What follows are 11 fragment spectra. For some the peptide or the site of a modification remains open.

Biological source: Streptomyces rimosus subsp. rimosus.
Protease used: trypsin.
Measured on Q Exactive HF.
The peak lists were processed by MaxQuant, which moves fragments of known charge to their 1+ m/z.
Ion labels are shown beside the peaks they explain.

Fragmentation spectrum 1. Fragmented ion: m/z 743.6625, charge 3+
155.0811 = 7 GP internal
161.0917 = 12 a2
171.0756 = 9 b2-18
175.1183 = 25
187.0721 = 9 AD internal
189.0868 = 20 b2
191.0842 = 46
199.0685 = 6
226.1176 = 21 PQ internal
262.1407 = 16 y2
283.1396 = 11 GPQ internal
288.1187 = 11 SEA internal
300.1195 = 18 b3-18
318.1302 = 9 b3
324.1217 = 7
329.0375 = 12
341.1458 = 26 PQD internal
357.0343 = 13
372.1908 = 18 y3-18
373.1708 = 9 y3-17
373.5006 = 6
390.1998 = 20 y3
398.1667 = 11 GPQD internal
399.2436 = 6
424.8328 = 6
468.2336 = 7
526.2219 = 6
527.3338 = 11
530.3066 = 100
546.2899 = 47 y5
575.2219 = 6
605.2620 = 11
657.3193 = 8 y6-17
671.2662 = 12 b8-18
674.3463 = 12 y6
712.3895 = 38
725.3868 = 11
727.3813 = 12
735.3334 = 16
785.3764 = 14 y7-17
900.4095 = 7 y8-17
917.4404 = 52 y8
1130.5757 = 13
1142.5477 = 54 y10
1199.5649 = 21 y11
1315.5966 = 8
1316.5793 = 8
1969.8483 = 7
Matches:
1) TSEAADGGPQDGPQDQQGVQDK isolated at M+1	very likely
Share of listed intensity explained: 54%; Measured neutral mass: 2227.966 Da (M+1 peak)

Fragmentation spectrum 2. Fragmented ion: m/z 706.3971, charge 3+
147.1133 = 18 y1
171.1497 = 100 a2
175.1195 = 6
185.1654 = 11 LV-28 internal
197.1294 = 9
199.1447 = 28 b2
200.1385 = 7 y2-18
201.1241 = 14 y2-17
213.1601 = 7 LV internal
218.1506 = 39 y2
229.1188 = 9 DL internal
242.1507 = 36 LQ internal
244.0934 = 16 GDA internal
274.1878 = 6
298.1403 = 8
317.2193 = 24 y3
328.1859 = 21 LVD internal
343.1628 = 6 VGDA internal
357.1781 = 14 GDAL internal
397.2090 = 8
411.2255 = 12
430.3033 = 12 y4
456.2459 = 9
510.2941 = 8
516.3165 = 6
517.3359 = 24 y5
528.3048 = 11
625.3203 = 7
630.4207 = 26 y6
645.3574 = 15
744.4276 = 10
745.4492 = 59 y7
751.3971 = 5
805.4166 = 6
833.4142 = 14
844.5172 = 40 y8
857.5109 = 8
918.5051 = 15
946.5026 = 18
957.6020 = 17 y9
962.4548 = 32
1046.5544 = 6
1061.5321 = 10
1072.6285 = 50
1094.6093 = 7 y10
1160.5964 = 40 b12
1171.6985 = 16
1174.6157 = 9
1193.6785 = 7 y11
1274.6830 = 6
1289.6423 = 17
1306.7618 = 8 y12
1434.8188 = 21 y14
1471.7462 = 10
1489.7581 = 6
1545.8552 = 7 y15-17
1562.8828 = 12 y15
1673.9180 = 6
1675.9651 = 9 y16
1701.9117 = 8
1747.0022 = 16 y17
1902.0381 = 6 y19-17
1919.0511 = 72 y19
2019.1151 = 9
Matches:
1) VVGDALQGALVDLVDLSLVAK + a sodium ion in place of a proton (+21.982 Da) (site open)	very likely
Measured neutral mass: 2116.169 Da

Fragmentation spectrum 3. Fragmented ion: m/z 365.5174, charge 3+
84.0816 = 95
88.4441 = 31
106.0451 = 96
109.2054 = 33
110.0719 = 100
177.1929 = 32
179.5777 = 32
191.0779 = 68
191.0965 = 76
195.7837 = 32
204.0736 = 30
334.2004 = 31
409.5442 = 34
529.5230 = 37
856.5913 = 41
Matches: none found
Measured neutral mass: 1093.530 Da

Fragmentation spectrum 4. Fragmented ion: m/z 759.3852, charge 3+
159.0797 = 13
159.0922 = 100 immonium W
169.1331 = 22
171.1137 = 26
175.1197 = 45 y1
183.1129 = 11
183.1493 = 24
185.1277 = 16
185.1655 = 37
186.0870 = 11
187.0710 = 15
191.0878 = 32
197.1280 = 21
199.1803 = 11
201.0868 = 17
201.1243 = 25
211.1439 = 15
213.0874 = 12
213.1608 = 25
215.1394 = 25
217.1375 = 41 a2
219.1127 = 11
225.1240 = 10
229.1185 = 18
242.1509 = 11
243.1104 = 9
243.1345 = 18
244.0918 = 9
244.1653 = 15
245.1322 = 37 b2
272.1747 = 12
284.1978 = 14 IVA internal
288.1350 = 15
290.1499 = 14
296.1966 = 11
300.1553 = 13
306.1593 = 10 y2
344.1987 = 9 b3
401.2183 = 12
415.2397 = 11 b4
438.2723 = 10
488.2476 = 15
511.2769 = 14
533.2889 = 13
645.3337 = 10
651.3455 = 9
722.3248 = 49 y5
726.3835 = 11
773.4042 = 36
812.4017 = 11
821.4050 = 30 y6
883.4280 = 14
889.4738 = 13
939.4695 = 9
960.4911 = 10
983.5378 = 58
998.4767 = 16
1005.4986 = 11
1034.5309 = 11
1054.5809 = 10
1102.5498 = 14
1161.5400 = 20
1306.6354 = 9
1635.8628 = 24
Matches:
1) MIVAVLNNEDLNQVTWEMR isolated at M+1	likely
Measured neutral mass: 2275.134 Da (M+1 peak)

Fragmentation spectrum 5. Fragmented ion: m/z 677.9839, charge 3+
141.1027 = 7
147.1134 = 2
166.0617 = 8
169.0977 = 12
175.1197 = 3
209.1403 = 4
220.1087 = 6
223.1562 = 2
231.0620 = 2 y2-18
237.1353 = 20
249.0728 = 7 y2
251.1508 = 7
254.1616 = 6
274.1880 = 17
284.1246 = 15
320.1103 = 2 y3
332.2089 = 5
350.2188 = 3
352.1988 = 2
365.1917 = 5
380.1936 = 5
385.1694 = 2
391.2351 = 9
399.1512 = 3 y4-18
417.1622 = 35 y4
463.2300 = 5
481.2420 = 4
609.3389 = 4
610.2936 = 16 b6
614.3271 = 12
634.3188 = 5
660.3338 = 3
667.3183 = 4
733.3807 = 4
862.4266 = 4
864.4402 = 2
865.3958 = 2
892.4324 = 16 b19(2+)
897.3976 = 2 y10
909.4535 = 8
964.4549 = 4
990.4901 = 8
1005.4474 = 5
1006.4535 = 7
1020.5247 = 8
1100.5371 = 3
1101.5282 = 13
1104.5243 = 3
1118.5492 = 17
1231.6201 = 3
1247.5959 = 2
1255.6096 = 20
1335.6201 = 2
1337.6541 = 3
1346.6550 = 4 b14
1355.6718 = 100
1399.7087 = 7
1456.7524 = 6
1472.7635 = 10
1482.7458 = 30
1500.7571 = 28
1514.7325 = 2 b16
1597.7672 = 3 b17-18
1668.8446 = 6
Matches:
1) DPRPSGDGPQKPGGPATPADD	very likely
Share of listed intensity explained: 16%; Measured neutral mass: 2030.930 Da

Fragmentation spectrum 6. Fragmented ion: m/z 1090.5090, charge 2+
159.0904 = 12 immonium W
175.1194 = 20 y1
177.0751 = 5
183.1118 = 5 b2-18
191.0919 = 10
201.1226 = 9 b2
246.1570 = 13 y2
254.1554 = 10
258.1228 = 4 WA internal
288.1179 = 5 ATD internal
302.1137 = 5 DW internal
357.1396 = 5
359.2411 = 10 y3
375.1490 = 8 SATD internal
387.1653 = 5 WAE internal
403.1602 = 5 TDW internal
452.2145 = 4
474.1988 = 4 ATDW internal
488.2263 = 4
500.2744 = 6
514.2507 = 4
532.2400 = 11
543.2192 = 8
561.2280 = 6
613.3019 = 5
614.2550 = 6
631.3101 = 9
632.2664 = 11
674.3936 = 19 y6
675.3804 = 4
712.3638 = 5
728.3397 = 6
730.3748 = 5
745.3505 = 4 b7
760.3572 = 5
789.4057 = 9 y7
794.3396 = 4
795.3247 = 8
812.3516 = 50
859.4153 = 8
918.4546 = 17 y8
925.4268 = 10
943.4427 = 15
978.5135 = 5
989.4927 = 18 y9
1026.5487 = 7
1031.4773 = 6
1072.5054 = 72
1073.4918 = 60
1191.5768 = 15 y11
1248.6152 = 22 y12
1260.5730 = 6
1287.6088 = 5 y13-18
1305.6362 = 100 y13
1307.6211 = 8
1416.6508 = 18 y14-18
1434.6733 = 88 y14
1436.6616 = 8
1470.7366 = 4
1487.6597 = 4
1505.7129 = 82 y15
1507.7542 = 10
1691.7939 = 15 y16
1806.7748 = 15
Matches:
1) ISATDWAEGGTTAEDSVEIAR isolated at M+1	near certain
Share of listed intensity explained: 55%; Measured neutral mass: 2179.003 Da (M+1 peak)

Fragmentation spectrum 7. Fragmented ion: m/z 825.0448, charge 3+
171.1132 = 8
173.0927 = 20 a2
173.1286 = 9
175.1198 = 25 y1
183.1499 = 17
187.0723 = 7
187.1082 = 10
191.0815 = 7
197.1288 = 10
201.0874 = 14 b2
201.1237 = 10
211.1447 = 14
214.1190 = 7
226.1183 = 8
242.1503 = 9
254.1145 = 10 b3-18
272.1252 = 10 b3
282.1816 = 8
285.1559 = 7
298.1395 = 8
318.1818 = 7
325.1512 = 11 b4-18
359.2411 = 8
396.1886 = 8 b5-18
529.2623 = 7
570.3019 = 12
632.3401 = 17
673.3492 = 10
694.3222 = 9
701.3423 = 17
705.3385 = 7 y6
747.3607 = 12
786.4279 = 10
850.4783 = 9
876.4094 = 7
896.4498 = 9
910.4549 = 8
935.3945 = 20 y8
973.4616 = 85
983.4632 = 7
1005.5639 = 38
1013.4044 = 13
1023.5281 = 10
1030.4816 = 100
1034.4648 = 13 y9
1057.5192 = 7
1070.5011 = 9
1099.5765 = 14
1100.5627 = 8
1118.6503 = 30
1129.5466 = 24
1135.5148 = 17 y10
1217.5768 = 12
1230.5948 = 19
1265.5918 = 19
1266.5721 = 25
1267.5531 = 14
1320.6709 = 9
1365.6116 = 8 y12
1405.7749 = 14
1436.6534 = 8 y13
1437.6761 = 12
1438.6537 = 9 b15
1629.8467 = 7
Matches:
1) EAAAAVDAAEHAVMTVDDEAAQMR isolated at M+1	very likely
Share of listed intensity explained: 19%; Measured neutral mass: 2472.113 Da (M+1 peak)

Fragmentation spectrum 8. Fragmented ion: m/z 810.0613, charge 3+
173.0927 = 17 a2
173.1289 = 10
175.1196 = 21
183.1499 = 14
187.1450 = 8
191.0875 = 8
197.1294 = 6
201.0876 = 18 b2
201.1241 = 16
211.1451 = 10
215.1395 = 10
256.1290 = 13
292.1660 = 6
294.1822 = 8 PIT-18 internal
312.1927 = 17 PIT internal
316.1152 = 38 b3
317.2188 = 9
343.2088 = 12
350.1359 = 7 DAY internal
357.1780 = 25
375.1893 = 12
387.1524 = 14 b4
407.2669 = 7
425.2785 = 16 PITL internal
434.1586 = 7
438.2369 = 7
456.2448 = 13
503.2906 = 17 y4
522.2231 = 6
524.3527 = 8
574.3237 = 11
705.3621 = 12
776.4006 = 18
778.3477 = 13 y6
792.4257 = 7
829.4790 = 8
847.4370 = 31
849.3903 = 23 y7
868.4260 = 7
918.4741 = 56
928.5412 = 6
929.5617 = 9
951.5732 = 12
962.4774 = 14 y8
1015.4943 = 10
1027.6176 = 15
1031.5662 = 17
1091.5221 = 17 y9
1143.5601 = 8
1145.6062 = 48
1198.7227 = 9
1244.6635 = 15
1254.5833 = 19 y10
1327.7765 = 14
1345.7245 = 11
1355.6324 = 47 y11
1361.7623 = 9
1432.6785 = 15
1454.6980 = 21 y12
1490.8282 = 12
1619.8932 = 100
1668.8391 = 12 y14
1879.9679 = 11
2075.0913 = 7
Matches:
1) AEDAYPITLVTYEIAC(+57.02)DK(+57.02)GNK	likely
Measured neutral mass: 2427.162 Da

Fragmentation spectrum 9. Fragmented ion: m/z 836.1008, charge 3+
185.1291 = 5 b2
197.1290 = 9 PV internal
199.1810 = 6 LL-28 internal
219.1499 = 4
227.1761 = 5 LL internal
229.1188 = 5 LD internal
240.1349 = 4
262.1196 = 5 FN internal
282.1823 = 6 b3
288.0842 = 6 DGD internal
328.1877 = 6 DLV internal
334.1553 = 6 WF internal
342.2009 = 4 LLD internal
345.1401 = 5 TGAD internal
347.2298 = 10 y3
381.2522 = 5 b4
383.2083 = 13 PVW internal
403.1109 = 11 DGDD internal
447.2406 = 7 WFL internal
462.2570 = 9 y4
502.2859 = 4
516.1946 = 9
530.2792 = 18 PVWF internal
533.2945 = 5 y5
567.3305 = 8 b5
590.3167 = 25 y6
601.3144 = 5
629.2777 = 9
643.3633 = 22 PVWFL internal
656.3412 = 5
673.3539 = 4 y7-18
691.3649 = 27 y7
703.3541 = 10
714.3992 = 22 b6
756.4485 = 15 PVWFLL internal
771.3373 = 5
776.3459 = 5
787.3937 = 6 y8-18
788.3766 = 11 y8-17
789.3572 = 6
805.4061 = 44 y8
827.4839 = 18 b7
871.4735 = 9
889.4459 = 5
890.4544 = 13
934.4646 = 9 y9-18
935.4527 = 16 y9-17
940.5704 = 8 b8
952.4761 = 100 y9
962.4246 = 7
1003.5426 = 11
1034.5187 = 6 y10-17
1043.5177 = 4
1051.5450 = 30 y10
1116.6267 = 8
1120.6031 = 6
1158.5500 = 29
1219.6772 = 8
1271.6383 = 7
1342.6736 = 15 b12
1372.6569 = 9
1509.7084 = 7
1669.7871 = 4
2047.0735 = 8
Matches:
1) IAPVWFLLDGDDLVFNTGADTVK	near certain
Share of listed intensity explained: 72%; Measured neutral mass: 2505.281 Da

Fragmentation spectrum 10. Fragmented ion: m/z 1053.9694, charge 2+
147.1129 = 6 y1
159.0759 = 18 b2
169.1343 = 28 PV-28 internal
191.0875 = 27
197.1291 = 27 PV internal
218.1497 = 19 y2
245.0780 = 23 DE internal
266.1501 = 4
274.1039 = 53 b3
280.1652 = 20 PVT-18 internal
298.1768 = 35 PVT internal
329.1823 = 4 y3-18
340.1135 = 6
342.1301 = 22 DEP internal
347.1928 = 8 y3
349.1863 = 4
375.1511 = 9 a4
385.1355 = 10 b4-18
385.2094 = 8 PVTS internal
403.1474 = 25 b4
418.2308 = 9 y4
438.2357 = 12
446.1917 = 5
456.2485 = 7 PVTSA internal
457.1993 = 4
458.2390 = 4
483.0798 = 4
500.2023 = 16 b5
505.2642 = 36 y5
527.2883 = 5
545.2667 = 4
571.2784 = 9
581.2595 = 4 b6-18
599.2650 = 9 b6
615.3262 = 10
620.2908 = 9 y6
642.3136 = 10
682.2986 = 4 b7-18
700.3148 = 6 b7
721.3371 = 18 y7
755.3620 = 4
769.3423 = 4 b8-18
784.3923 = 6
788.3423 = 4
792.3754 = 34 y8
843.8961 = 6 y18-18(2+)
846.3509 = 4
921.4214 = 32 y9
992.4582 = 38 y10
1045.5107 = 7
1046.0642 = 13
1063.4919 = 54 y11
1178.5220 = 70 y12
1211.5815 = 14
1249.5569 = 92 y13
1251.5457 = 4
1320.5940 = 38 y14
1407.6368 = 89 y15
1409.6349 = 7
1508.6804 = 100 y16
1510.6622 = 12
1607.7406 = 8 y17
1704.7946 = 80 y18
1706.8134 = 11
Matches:
1) SADEPVTSAADAAEATDSAEAK	near certain
Share of listed intensity explained: 85%; Measured neutral mass: 2105.924 Da

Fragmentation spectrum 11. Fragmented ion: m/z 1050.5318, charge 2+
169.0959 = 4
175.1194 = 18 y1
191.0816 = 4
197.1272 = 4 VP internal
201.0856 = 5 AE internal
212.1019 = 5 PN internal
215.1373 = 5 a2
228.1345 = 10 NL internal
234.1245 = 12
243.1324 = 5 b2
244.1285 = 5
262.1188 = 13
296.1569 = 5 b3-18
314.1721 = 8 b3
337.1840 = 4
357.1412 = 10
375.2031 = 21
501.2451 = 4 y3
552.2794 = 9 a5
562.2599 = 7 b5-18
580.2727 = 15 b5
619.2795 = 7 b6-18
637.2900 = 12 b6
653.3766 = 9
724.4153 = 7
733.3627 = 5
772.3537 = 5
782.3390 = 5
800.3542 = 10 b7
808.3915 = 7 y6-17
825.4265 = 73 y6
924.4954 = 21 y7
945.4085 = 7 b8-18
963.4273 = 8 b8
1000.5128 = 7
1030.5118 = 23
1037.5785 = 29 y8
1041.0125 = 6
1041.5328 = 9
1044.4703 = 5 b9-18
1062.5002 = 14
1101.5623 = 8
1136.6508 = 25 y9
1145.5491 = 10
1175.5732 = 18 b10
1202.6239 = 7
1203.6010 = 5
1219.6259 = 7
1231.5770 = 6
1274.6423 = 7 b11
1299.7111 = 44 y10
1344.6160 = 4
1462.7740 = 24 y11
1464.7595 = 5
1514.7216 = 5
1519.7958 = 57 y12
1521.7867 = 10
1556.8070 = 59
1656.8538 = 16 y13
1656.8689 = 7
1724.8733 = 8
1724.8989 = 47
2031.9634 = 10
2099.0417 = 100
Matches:
1) ELAEHGYYVLVPNLYYR isolated at M+1	near certain
Share of listed intensity explained: 51%; Measured neutral mass: 2099.049 Da (M+1 peak)